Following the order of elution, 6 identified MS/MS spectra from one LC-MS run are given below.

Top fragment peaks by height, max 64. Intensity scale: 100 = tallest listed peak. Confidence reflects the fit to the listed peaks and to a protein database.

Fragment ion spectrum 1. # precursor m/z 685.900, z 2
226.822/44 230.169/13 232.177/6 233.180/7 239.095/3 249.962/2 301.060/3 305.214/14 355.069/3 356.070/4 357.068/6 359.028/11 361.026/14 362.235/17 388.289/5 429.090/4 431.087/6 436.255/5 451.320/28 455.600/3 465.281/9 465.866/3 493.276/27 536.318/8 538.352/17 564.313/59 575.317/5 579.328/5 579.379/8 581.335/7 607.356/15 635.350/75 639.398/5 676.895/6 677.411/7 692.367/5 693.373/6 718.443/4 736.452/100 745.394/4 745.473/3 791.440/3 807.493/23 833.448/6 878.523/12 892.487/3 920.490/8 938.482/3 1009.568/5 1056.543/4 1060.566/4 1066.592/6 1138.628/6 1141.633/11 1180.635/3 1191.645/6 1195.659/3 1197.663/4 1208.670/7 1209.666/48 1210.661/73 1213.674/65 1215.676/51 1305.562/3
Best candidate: [+304.2071]-GMAAPTSK[+304.2071] (high, 99%)
Modified residues: a TMTpro tag on the N-terminus and a TMTpro tag on K8
Monoisotopic mass: 1369.7885 Da
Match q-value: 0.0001
Residues the ladder does not order: none
Annotation:
  305.214 tag ion
  362.235 b1
  451.320 y1
  465.281 a2
  493.276 b2
  536.318 a3
  538.352 y2
  564.313 b3
  607.356 a4
  635.350 b4
  639.398 y3
  676.895 p-H2O(2+)
  718.443 y4-H2O
  736.452 y4
  807.493 y5
  833.448 b6
  878.523 y6
  892.487 a7
  920.490 b7
  1009.568 y7

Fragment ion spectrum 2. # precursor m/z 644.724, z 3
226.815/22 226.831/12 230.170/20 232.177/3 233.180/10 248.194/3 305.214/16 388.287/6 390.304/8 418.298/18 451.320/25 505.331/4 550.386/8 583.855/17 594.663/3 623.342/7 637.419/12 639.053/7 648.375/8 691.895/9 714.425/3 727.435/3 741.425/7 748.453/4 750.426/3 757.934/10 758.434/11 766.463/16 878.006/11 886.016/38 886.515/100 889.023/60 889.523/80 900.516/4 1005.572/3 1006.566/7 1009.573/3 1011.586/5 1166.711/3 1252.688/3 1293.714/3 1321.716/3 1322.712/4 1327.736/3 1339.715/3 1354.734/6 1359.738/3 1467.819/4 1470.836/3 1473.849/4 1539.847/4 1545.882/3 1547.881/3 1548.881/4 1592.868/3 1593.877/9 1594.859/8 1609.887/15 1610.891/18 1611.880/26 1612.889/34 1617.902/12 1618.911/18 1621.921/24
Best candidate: [+304.2071]-LSNK[+304.2071]DESVK[+304.2071] (high, 99%)
Modified residues: a TMTpro tag on the N-terminus, a TMTpro tag on K4 and a TMTpro tag on K9
Monoisotopic mass: 1931.1509 Da
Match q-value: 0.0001
Residues the ladder does not order: N3-D5
Annotation:
  305.214 tag ion
  390.304 a1
  418.298 b1
  451.320 y1
  505.331 b2
  550.386 y2
  583.855 b5(2+)
  637.419 y3
  639.053 p-NH3(3+)
  648.375 b6(2+)
  691.895 b7(2+)
  714.425 y7(2+)
  741.425 b8(2+)
  748.453 y4-H2O
  757.934 y8(2+)
  758.434 y8(2+)+i
  766.463 y4
  1166.711 b5

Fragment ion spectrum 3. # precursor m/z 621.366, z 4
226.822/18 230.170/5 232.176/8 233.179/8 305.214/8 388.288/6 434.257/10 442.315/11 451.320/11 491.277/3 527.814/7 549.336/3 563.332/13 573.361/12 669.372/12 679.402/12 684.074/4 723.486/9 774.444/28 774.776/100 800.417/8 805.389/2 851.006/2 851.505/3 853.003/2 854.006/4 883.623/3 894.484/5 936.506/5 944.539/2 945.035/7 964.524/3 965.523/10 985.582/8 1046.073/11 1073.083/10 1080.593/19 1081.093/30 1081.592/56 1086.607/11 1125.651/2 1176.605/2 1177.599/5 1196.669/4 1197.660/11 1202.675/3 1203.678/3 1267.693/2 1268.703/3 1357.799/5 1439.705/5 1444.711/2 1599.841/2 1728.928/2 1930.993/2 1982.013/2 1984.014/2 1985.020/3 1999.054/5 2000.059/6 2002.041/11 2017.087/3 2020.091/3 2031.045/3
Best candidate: [+304.2071]-EGMK[+304.2071]APDFDK[+304.2071]K[+304.2071] (high, 99%)
Modified residues: a TMTpro tag on the N-terminus, a TMTpro tag on K4, a TMTpro tag on K10 and a TMTpro tag on K11
Monoisotopic mass: 2481.4408 Da
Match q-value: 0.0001
Residues the ladder does not order: M3-K4, P6-D7, F8-D9
Annotation:
  305.214 tag ion
  434.257 b1
  442.315 y2(2+)
  451.320 y1
  491.277 b2
  527.814 b4(2+)
  563.332 b5(2+)
  573.361 y4(2+)
  669.372 b7(2+)
  679.402 y6(2+)
  800.417 b9(2+)
  883.623 y2
  1125.651 b5
  1357.799 y6
  1599.841 b9

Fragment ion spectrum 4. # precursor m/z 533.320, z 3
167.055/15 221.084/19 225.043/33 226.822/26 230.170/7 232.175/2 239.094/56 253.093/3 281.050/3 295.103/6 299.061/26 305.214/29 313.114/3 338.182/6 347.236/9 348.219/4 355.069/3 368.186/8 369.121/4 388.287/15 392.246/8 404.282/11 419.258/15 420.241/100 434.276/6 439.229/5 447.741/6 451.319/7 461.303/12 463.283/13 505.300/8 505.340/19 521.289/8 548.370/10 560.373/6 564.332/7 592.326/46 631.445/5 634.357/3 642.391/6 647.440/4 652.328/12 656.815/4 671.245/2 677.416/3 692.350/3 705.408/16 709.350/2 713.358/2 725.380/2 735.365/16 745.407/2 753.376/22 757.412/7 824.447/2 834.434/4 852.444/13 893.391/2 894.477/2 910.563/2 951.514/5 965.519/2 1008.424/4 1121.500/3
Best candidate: [+304.2071]-SEMTVVVK[+304.2071]P (fairly high, 90%)
Modified residues: a TMTpro tag on the N-terminus and a TMTpro tag on K8
Monoisotopic mass: 1596.9406 Da
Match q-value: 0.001
Residues the ladder does not order: K8-P9
Annotation:
  305.214 tag ion
  392.246 b1
  521.289 b2
  548.370 y2
  647.440 y3
  652.328 b3
  725.380 a4
  735.365 b4-H2O
  753.376 b4
  824.447 a5
  834.434 b5-H2O
  852.444 b5
  951.514 b6

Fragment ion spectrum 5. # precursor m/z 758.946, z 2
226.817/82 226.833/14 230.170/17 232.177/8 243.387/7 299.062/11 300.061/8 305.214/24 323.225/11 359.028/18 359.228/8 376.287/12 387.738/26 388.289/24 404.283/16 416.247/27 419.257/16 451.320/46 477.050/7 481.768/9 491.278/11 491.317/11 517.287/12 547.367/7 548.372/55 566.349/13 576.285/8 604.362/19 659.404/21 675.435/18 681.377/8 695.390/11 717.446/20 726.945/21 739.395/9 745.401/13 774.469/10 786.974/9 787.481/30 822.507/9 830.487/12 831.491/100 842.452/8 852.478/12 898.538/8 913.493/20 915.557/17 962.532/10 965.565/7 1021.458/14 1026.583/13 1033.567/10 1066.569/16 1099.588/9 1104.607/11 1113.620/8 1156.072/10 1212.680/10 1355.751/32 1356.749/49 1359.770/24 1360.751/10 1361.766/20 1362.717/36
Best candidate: [+304.2071]-VSIAFEDK[+304.2071] (high, 99%)
Modified residues: a TMTpro tag on the N-terminus and a TMTpro tag on K8
Monoisotopic mass: 1515.8794 Da
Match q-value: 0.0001
Residues the ladder does not order: none
Annotation:
  305.214 tag ion
  376.287 a1
  404.283 b1
  451.320 y1
  491.317 b2
  566.349 y2
  675.435 b4
  695.390 y3
  822.507 b5
  842.452 y4
  913.493 y5
  1026.583 y6
  1066.569 b7
  1113.620 y7
Likely interfering peptide: [+304.2071]-GEILGGMAAVEQPEK[+304.2071]PAAQPK[+304.2071], charge 4, m/z 759.19; its peaks: b2 491.278, y2 548.372, b3 604.362, b4 717.446, b5 774.469, b6 831.491, y6 915.557, b7 962.532, b8 1033.567, b9 1104.607

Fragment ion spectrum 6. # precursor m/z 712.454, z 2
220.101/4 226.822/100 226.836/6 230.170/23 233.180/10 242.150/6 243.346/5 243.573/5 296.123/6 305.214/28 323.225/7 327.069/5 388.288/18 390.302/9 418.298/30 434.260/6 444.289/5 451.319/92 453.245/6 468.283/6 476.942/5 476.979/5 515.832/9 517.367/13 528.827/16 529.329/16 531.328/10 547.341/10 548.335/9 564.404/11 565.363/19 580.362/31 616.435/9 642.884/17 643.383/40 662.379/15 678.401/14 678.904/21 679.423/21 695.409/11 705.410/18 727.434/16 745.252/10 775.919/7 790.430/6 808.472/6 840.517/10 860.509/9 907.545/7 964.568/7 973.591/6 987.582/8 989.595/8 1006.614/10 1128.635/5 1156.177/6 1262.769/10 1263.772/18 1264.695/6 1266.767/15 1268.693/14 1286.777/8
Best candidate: [+304.2071]-LVVEDLK[+304.2071] (high, 99%)
Modified residues: a TMTpro tag on the N-terminus and a TMTpro tag on K7
Monoisotopic mass: 1422.8943 Da
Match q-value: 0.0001
Residues the ladder does not order: none
Annotation:
  305.214 tag ion
  390.302 a1
  418.298 b1
  451.319 y1
  517.367 b2
  564.404 y2
  616.435 b3
  679.423 y3
  808.472 y4
  860.509 b5
  907.545 y5
  973.591 b6
  989.595 y6-NH3
  1006.614 y6

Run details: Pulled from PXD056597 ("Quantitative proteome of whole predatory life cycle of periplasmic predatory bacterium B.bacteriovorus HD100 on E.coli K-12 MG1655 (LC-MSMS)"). The biological material was derived from Bdellovibrio bacteriovorus HD100. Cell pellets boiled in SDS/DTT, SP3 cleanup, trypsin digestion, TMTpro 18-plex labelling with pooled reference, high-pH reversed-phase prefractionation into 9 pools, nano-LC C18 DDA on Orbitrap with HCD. Sample details: strain: HD100 and K-12 MG1655; material: cell pellet; genotype: wild type; medium: Ca/HEPES buffer. Digest: trypsin. Tandem mass spectra were obtained on Orbitrap Fusion Lumos.